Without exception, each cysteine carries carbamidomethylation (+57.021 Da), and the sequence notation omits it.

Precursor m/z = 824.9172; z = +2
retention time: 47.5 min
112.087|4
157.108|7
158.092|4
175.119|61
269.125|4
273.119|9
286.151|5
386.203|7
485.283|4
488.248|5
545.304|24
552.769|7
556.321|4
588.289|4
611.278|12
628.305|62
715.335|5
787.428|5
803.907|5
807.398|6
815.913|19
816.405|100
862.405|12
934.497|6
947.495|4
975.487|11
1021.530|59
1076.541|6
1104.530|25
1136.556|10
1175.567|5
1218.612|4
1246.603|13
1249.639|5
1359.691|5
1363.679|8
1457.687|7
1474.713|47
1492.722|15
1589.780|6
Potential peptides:
  RENIDSFIEAALDR: 0.99
Modified residues: none | Precursor mass error: -1.1 ppm | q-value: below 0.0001 | Residues whose order the peaks leave open: none
Peaks accounted for: {"175.119": "y1+", "545.304": "y5+", "787.428": "y7+", "934.497": "y8+", "1021.530": "y9+", "1136.556": "y10+", "1249.639": "y11+", "1363.679": "y12+", "1492.722": "y13+", "286.151": "b2+", "628.305": "b5+", "715.335": "b6+", "862.405": "b7+", "975.487": "b8+", "488.248": "b8++", "1104.530": "b9+", "552.769": "b9++", "1175.567": "b10+", "588.289": "b10++", "1246.603": "b11+", "1359.691": "b12+", "1474.713": "b13+", "157.108": "y1-H2O+", "158.092": "y1-NH3+", "273.119": "y2-NH3+", "386.203": "y3-NH3+", "269.125": "b2-NH3+", "611.278": "b5-NH3+", "1457.687": "b13-NH3+", "947.495": "a8+", "1076.541": "a9+", "1218.612": "a11+", "815.913": "precursor-H2O++", "816.405": "precursor-NH3++", "112.087": "imm(R-NH3)"}

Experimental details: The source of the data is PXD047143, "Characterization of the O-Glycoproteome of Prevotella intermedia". Sample species: Prevotella intermedia ATCC 25611 = DSM 20706. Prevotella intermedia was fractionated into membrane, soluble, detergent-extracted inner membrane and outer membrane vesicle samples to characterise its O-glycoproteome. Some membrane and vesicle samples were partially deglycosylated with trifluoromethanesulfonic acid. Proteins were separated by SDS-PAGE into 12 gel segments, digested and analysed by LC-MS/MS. Digestion of the proteins employed trypsin. Source instrument: Orbitrap Fusion Lumos.